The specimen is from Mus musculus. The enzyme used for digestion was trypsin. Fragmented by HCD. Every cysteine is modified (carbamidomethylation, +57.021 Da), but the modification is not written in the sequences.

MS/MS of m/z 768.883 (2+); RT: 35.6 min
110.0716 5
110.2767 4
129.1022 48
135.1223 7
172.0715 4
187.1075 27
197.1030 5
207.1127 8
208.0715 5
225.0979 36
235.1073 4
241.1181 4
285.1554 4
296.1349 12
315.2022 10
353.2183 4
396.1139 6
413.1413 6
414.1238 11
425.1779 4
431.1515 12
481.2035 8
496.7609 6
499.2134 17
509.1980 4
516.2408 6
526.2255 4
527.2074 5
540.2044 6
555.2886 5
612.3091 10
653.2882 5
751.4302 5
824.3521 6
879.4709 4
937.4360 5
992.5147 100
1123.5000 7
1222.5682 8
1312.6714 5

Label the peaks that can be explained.
187.1075  y(2) +PA
315.2022  y(3) +K
1312.6714  y(13)
225.0979  b(2) +SH
296.1349  b(3) +A
425.1779  b(4) +E
540.2044  b(5) +D
653.2882  b(6) +L
824.3521  b(8) +GN
937.4360  b(9) +L
1123.5000  b(11) +EG
1222.5682  b(12) +V
197.1030  a(2)
285.1554  int LGN
110.0716  imm. H

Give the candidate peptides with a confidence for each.
SHAEDLGNLEGVKPA
Certainty: 0.99

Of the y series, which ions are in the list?
y2, y3 and y13.

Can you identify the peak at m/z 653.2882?
m/z: 653.2882 | Ion: b(6) | Description: the first 6 residues (SHAEDL), charge 1+